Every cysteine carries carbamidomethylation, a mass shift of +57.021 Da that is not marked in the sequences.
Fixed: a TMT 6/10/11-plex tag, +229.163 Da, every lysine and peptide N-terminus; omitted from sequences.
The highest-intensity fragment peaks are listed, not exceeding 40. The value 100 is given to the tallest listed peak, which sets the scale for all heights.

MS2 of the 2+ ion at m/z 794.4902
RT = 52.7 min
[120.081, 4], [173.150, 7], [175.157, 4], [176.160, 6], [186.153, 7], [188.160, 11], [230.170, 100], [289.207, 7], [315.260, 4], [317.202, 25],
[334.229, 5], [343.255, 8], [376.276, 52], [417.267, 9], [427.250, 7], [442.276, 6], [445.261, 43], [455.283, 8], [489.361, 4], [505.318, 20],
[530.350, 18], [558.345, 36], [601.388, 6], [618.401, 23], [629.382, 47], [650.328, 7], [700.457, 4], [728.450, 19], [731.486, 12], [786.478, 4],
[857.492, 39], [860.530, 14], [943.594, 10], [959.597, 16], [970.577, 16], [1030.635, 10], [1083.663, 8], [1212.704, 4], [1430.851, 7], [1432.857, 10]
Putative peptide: RWRQ(+0.98)LIEK (confidence 0.95)
Modifications: deamidation on Q4 | Molecular formula: C67[13C]8H124N18[15N]2O17 | Calculated monoisotopic mass: 1586.9662 Da | Precursor error: -0.2 ppm | Explained intensity: 48% | Cleavages seen: 5 of 7 | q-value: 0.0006 | From protein: Protein kinase C and casein kinase substrate in neurons protein 1 (Pacsin1, Q61644) | Order not fixed by the main ion series: R1-R3
Ion assignments:
- tag ion, 230.17
- y(1), 376.28
- y(2), 505.32
- y(3), 618.40
- a(3), 700.46
- b(3), 728.45
- y(4), 731.49
- b(4), 857.49
- y(5), 860.53
- b(5), 970.58
- b(6), 1083.66
- b(7), 1212.70

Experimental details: Sample organism: Mus musculus. Digested with trypsin. The fragmentation method was HCD, and the measurements were made on Q Exactive.